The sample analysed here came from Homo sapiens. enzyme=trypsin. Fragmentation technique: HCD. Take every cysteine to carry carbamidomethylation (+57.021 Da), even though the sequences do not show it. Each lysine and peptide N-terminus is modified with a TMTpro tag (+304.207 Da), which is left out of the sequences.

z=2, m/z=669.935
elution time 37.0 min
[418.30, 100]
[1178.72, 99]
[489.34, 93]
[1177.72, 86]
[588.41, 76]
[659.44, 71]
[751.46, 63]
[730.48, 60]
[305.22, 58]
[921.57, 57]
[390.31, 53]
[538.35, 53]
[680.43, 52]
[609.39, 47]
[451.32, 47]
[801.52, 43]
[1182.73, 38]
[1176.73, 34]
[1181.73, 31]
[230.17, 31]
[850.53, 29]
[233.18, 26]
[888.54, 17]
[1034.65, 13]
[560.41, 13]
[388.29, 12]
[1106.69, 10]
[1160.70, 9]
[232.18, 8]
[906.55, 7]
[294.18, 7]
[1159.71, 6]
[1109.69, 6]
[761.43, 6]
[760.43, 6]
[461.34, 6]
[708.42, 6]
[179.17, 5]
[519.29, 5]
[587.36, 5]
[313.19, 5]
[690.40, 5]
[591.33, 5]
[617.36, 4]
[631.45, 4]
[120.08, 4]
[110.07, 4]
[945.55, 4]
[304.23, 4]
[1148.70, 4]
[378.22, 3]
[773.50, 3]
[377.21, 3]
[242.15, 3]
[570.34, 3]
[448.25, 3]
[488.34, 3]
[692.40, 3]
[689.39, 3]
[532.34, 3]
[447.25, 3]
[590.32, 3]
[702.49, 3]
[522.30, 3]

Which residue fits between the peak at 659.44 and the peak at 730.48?
gap=71.04; residue=alanine (A); residue mass=71.04

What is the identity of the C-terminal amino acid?
K (lysine).

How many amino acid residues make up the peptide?
8 residues.

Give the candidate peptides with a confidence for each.
- IAVAAASK	99%

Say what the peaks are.
y(1) 451.32, y(2) 538.35, y(3) 609.39, y(4) 680.43, y(5) 751.46, y(6) 850.53, y(7) 921.57, b(1) 418.30, b(2) 489.34, b(3) 588.41, b(4) 659.44, b(5) 730.48, b(6) 801.52, b(7) 888.54, a(1) 390.31, a(2) 461.34, a(3) 560.41, a(4) 631.45, a(5) 702.49, int. AVA 242.15, int. AVAA 313.19, tag ion 305.22

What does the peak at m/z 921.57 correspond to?
m/z 921.57, ion y(7), the last 7 residues (AVAAASK), charge 1+.